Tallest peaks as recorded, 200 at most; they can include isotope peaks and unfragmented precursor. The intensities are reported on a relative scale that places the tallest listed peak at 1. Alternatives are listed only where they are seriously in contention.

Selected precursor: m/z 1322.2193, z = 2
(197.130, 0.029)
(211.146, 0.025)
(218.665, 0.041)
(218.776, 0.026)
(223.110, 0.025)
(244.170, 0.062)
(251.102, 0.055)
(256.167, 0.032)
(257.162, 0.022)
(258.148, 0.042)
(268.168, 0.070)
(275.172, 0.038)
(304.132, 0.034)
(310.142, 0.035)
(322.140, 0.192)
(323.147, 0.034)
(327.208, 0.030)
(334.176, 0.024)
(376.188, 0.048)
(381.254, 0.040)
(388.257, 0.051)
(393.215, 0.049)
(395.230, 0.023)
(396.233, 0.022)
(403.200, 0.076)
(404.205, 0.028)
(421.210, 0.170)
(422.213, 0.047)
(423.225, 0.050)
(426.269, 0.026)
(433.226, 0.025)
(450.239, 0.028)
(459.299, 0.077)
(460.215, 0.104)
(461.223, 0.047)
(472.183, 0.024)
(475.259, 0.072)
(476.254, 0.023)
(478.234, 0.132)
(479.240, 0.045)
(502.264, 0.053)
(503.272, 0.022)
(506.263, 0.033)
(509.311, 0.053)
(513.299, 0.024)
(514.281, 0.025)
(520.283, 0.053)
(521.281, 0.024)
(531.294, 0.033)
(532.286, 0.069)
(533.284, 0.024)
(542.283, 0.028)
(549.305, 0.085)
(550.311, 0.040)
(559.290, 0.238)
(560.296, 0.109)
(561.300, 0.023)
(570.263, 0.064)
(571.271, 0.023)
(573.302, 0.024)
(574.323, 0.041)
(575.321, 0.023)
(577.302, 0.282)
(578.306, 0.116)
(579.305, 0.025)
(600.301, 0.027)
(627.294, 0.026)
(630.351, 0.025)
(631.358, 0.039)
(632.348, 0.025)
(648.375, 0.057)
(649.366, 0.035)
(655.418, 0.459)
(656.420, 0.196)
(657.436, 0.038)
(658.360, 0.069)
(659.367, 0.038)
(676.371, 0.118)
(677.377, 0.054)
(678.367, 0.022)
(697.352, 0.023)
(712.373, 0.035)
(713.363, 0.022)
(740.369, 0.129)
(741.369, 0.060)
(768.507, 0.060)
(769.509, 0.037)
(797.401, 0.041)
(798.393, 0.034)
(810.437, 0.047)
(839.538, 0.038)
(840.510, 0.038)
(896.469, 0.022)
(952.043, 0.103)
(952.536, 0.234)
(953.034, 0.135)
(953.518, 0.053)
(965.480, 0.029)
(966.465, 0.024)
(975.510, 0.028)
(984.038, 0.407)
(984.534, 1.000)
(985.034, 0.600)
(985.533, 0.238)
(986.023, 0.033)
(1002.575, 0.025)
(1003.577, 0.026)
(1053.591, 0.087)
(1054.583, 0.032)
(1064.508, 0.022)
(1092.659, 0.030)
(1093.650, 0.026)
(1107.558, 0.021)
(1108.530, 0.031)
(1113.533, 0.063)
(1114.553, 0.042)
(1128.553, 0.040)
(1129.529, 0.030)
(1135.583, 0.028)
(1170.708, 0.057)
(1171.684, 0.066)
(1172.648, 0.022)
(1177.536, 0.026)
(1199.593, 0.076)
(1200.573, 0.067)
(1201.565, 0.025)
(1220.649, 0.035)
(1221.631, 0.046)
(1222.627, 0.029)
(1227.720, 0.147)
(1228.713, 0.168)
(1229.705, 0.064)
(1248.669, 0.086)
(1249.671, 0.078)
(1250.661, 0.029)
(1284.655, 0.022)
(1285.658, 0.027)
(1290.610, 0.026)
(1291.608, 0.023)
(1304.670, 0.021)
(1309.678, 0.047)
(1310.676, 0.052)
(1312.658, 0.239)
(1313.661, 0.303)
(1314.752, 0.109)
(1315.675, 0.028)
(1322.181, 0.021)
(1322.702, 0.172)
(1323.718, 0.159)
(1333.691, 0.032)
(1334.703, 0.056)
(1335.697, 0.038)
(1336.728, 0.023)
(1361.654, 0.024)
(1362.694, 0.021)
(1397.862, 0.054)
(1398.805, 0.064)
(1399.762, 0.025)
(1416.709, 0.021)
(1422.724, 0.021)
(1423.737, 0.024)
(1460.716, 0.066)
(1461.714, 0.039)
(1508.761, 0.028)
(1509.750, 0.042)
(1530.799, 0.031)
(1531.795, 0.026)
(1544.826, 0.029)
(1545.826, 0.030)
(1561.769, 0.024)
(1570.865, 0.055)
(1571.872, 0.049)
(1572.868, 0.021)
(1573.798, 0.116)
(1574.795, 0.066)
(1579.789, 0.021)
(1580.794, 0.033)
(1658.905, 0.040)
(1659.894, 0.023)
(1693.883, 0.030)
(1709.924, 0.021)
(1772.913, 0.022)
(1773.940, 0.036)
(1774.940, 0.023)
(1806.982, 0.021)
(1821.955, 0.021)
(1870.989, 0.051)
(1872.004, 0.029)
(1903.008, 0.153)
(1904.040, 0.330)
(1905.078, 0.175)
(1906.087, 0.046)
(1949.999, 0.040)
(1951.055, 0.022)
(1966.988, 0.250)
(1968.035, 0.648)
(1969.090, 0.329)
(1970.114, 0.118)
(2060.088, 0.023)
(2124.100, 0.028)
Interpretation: unidentified
Measured neutral mass: 2642.424 Da

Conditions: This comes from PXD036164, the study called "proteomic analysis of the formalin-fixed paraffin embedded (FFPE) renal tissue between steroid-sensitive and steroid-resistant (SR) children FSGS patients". Sample source (organism): Homo sapiens. Experimental condition: material: kidney biopsy, formalin-fixed paraffin-embedded; clinical group: focal segmental glomerulosclerosis (children). Digestion was done with trypsin. Fragmentation by HCD; spectra measured on Q Exactive HF.